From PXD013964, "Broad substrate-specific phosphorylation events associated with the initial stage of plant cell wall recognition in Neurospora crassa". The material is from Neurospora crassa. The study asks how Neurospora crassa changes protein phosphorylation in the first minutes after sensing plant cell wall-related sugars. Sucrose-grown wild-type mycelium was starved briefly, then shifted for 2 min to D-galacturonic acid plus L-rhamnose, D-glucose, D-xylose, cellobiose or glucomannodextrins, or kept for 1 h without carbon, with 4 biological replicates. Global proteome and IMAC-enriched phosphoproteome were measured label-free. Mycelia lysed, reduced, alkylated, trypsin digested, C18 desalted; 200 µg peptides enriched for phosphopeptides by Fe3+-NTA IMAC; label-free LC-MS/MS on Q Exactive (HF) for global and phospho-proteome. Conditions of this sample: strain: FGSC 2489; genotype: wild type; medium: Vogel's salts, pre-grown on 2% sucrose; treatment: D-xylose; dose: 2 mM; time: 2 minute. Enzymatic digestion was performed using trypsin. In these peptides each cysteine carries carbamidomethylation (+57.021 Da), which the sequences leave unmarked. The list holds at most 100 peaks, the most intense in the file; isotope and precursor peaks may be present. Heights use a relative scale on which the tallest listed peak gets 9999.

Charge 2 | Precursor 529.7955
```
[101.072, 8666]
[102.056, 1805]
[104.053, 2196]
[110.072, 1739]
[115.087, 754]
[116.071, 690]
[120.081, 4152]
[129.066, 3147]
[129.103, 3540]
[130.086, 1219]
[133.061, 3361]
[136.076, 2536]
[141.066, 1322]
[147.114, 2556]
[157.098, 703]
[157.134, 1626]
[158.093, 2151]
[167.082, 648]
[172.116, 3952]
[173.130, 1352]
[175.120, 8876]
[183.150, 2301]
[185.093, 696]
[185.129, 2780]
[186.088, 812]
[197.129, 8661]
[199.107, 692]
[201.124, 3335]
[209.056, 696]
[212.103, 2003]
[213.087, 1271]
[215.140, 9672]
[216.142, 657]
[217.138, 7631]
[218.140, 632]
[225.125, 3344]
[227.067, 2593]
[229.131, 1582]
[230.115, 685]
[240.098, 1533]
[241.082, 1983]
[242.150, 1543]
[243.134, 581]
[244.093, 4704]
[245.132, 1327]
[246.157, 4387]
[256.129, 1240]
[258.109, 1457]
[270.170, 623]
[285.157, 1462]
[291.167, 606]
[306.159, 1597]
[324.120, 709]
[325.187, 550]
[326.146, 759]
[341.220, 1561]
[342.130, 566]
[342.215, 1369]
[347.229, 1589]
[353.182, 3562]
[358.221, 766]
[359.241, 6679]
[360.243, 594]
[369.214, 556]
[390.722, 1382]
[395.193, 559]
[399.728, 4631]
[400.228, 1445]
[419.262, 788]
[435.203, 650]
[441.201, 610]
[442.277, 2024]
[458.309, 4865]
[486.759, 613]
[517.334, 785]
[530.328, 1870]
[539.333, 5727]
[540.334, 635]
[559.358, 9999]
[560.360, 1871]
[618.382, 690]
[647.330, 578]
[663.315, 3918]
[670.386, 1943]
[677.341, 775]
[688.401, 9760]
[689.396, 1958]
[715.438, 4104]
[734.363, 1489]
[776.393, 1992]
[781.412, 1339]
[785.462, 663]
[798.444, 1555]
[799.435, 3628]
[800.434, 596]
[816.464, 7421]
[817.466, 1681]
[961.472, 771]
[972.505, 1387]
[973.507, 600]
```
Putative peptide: ELQETVLAR
Assignment confidence: firm
Modifications: none; Formula: C45H79N13O16; Calculated mass: 1057.5768 Da; Precursor error: -0.3 ppm; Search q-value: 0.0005; Protein match: Prefoldin subunit 6 (NCU06941, Q7S0H5); Protein positions: 22-30; Organism: Neurospora crassa
Peak labels:
559.36 y5
688.40 y6
215.14 a2
175.12 y1
101.07 immonium Q
816.46 y7
359.24 y3
458.31 y4
399.73 y7-18(2+)
246.16 y2
799.44 y7-17
353.18 b3-18
225.13 b2-18
158.09 y1-17
670.39 y6-18
560.36 y5 13C
102.06 a1
817.47 y7 13C
229.13 y2-17
798.44 y7-18
400.23 y7-18(2+) 13C
342.22 y3-17
216.14 a2 13C
800.43 y7-17 13C
360.24 y3 13C
243.13 b2